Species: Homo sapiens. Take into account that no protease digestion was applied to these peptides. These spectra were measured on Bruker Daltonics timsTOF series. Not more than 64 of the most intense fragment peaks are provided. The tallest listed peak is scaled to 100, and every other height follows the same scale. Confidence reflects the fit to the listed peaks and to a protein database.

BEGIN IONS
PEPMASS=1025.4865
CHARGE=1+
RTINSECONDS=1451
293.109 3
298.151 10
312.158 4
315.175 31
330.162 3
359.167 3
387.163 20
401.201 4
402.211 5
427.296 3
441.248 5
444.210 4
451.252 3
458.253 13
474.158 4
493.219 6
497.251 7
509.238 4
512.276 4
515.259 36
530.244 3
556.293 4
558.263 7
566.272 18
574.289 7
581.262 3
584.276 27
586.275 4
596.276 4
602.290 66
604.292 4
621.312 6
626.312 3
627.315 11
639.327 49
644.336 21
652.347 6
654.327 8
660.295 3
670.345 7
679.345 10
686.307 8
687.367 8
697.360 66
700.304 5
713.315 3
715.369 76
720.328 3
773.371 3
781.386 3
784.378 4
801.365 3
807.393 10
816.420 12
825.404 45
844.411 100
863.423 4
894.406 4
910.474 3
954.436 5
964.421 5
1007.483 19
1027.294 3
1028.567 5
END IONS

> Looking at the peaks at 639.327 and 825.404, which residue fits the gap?
Delta = 186.077; match: tryptophan (W) (residue mass 186.079).

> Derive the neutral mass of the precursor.
M = (m/z − 1.00728) × 1 = 1024.479 Da.

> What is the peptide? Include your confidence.
AEWKSLEY - 99%

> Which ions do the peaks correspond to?
293.109 y2-H2O, 315.175 internal WK, 330.162 internal SLE, 359.167 a3, 387.163 b3, 402.211 internal WKS, 458.253 internal KSLE, 493.219 y4-H2O, 497.251 b4-H2O, 515.259 b4, 574.289 a5, 584.276 b5-H2O, 602.290 b5, 621.312 y5-H2O, 639.327 y5, 687.367 a6, 697.360 b6-H2O, 715.369 b6, 807.393 y6-H2O, 816.420 a7, 825.404 y6, 844.411 b7, 954.436 y7, 1007.483 precursor-H2O